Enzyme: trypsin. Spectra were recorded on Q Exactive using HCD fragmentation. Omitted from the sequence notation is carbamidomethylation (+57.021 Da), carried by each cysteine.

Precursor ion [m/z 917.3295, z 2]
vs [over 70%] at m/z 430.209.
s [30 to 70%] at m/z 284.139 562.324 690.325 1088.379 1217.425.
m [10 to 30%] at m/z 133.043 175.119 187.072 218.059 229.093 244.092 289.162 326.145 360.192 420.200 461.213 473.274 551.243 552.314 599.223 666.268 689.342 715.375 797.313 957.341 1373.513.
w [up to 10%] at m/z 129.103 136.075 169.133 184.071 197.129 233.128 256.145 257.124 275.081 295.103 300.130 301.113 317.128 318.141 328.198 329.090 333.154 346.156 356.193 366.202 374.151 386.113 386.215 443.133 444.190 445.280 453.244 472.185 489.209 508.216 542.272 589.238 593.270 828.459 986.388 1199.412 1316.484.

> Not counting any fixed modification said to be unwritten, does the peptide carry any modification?
No, none to report.

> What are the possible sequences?
GGEGCGVEMCMDMMNR - 99%

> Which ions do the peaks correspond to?
Imm-C(cam) 133.043; y1 175.119; b3 244.092; internal-GCG 275.081; y2 289.162; b4 301.113; internal-CGV 317.128; internal-GCGV 374.151; y3 420.200; b5-18 443.133; y4 551.243; b7-18 599.223; y5 666.268; y6 797.313; y7 957.341; y8 1088.379; y9-18 1199.412; y9 1217.425; y10 1316.484; y11 1373.513

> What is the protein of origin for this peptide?
ShKT domain-containing protein (NEMVEDRAFT_v1g214461, A7SMA6), residues 64 to 79.

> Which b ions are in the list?
b3 and b4.